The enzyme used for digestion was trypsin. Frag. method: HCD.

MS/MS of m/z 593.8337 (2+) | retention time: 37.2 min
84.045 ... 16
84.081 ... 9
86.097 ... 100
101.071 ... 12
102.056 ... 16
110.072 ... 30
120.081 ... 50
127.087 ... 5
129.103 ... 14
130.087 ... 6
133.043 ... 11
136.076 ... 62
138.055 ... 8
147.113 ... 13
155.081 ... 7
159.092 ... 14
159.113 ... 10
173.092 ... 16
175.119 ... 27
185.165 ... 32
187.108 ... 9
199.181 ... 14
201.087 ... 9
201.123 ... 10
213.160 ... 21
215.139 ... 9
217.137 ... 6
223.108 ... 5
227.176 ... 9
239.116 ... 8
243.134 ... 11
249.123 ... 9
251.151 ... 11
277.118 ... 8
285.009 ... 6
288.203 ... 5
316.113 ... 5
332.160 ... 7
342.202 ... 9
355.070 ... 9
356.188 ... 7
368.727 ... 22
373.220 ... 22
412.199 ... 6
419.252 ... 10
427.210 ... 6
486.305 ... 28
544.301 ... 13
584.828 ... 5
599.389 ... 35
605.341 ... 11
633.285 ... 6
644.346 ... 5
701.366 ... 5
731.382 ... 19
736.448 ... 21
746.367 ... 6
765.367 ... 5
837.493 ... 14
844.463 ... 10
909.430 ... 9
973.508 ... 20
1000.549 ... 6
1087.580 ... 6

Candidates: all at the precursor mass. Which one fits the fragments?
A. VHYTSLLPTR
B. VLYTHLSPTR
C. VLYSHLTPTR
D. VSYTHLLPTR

Candidate D. Matched fragment ions of the b and y series: 7 for A, 5 for B, 5 for C and 11 for D.

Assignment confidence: 0.99
Ions assigned: 86.097: immonium L/I | 110.072: immonium H | 136.076: immonium Y | 159.113: a2 | 175.119: y1 | 187.108: b2 | 199.181: int. LL-CO | 227.176: int. LL | 239.116: int. TH | 251.151: int. HL | 332.160: b3-H2O | 368.727: y6^2 | 373.220: y3 | 419.252: y7^2 | 486.305: y4 | 544.301: y9^2 | 584.828: precursor-H2O^2 | 599.389: y5 | 701.366: b6 | 736.448: y6 | 837.493: y7